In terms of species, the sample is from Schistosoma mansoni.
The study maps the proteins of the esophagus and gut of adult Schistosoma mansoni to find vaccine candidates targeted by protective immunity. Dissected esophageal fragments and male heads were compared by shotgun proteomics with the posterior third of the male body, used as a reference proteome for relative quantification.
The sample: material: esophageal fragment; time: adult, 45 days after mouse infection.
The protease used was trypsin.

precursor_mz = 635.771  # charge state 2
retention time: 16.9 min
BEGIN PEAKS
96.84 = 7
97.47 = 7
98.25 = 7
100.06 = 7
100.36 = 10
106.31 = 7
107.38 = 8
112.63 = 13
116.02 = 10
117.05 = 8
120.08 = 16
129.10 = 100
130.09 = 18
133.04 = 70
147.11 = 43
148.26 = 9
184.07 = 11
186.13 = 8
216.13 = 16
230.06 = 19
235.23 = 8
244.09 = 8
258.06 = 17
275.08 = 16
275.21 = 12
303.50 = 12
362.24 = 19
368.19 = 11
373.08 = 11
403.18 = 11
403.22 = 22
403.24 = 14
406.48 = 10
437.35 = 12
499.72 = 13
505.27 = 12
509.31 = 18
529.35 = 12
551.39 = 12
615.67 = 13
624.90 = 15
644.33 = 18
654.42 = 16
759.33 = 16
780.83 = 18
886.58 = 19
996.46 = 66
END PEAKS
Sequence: C[Carbamidomethyl]NDENEFSKK [99%]
Modified residues: carbamidomethylation on C1; Elemental formula: C51H79N15O21S; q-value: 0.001; Neutral mass: 1269.527 Da
Fragment annotation: 120.08 (imm(F)), 129.10 (y1-H2O), 130.09 (y1-NH3), 133.04 (a1), 147.11 (y1), 258.06 (b2-NH3), 275.08 (b2), 275.21 (y2), 362.24 (y3), 373.08 (b3-NH3), 509.31 (y4), 996.46 (y8)